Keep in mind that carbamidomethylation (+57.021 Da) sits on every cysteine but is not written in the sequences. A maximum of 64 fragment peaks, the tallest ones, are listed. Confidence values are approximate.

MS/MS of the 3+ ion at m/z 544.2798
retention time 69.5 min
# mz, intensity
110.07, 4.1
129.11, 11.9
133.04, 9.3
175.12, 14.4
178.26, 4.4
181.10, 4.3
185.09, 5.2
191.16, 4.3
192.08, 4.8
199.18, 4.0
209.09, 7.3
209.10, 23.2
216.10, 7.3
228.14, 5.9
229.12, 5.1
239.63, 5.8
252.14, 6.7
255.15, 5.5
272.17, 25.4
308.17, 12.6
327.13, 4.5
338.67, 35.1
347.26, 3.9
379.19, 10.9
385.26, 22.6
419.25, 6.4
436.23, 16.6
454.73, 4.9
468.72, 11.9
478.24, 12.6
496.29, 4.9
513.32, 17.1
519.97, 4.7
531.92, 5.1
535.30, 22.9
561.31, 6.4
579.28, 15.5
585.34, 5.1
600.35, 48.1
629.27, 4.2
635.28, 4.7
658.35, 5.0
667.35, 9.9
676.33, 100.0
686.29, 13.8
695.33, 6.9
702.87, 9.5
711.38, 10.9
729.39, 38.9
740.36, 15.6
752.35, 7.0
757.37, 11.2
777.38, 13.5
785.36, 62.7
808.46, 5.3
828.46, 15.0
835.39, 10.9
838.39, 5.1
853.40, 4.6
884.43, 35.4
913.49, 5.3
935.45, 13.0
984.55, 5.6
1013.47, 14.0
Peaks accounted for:
785.36	b8-H2O
600.35	y5
729.39	y6
884.43	b9-H2O
272.17	y2
385.26	y3
513.32	y4
828.46	y7
175.12	y1
1013.47	b10-H2O
686.29	b7-H2O
711.38	y6-H2O
667.35	y12^2+
702.87	y13^2+
209.09	b2-H2O
216.10	internal SQ
561.31	y10^2+
984.55	y9
255.15	y2-NH3
229.12	internal VE
658.35	y12-H2O^2+
496.29	y4-NH3
629.27	b6-H2O
110.07	immonium H
Ranking:
1) EPAPDHGVVESQLPR 99%
Modified residues: none; Theoretical neutral mass: 1629.8111 Da; Matched intensity: 46%; Source protein: Sensor protein FixL (fixL, Q2JYD8); Position in protein: 487-501; Protein's organism: Rhizobium etli; Precursor neutral mass: 1629.818 Da; Order not fixed by the main ion series: E1-P2, P4-D5, G7-V8
Likely co-fragmented peptide: AHVQVCGTTPCMLR [z=3] - b2 209.10, b3 308.17, y3 419.25, b4 436.23, b5 535.30, y4 579.28, y5 676.33, b6 695.33, b7 752.35, y6 777.38, b8 853.40, y8 935.45

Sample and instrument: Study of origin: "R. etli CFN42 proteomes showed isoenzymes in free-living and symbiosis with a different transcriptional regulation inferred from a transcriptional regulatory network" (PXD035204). The specimen is from Rhizobium etli CFN 42. Experimental condition: strain: CFN42; material: bacteroids from root nodules; setting: symbiosis with Phaseolus vulgaris; time: 18 days post-inoculation. Protein cleavage by trypsin. For these measurements the instrument was LTQ and fragmentation was done by HCD.